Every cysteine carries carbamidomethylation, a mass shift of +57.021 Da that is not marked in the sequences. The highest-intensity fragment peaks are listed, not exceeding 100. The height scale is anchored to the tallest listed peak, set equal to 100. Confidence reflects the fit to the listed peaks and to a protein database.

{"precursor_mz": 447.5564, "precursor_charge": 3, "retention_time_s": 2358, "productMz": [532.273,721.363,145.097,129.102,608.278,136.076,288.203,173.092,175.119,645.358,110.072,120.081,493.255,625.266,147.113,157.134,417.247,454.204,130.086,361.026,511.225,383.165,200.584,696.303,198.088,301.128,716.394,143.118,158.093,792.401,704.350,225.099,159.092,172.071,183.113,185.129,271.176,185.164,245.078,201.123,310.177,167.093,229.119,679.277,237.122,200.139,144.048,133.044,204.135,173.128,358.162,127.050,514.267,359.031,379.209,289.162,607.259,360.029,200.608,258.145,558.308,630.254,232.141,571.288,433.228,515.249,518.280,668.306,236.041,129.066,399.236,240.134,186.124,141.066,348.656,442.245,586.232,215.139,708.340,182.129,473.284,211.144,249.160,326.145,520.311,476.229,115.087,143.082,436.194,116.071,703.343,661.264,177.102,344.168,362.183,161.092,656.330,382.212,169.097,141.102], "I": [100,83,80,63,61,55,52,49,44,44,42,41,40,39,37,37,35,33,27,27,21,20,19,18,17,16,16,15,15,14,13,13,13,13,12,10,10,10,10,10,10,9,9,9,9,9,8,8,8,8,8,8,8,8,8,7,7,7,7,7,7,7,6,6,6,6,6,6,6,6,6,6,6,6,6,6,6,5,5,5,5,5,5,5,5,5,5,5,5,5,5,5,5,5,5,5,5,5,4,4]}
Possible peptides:
1. HSSAAGNALDELR [0.99]
Mods: none
Chemical formula: C54H89N19O21
Calculated monoisotopic mass: 1339.6480 Da
Precursor error: -0.5 ppm
Cleavages seen: 10 of 12
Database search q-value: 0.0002
Protein: alcohol-forming fatty acyl-CoA reductase (NADPH) (GEV33_009973, A0A8J6HE78)
Protein positions: 668-680
Residues whose order the peaks leave open: H1-S2, S3-A4
Fragment annotation: y1+ at 175.119, y2+ at 288.203, y3+ at 417.247, y4+ at 532.273, y5+ at 645.358, y6+ at 716.394, b2+ at 225.099, b4+ at 383.165, b5+ at 454.204, b6+ at 511.225, b7+ at 625.266, b8+ at 696.303, b8++ at 348.656, y1-NH3+ at 158.093, y2-NH3+ at 271.176, y3-H2O+ at 399.236, y4-H2O+ at 514.267, y4-NH3+ at 515.249, b5-H2O+ at 436.194, b7-H2O+ at 607.259, b8-NH3+ at 679.277, a8+ at 668.306, internal LDE at 358.162, immonium H at 110.072

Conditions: Species of origin: Tenebrio molitor. Recorded for this sample: material: ovary; time: 1 days post-eclosion. Proteins were cut into peptides with trypsin. The instrument in this experiment was Q Exactive HF; ions were fragmented by HCD.